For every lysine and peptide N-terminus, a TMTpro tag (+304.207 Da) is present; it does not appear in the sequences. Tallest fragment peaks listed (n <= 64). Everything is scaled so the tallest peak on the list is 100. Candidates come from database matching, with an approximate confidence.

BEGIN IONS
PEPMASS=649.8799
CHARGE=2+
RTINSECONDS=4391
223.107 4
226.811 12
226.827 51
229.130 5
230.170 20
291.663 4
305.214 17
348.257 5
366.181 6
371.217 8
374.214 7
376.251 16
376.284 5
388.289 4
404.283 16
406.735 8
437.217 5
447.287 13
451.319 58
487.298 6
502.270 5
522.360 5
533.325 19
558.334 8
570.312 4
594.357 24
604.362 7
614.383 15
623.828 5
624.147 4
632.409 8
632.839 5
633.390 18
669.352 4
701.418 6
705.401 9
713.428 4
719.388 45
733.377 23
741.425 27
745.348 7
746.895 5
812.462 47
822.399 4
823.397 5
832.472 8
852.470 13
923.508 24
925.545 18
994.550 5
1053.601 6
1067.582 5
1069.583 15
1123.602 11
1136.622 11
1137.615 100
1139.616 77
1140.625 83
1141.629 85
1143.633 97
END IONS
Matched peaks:
| m/z | ion |
|---|---|
| 374.214 | y3 |
| 487.298 | y4 |
| 558.334 | y5 |
| 705.401 | y6 |
| 852.470 | y7 |
| 923.508 | y8 |
| 376.251 | b1 |
| 447.287 | b2 |
| 594.357 | b3 |
| 741.425 | b4 |
| 812.462 | b5 |
| 925.545 | b6 |
| 1053.601 | b7 |
| 229.130 | y2-NH3 |
| 348.257 | a1 |
| 713.428 | a4 |
| 366.181 | int AFF |
| 437.217 | int AFFA |
| 305.214 | tag ion |
Proposed sequence: AAFFAIQAR - 0.99
Modifications: only the fixed ones
Monoisotopic mass: 1297.7467 Da
Explained intensity: 23%
Cleavages seen: 7 of 8
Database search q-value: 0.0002
Protein's organism: Bdellovibrio bacteriovorus
Residues whose order the peaks leave open: A8-R9

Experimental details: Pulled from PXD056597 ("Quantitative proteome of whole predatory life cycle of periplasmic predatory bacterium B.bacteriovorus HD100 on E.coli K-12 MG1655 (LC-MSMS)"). The analysed material came from Bdellovibrio bacteriovorus HD100. Conditions of this sample: strain: HD100 and K-12 MG1655; material: cell pellet; genotype: wild type; medium: Ca/HEPES buffer. Enzyme used for proteolysis: trypsin. These spectra were measured on Orbitrap Fusion Lumos.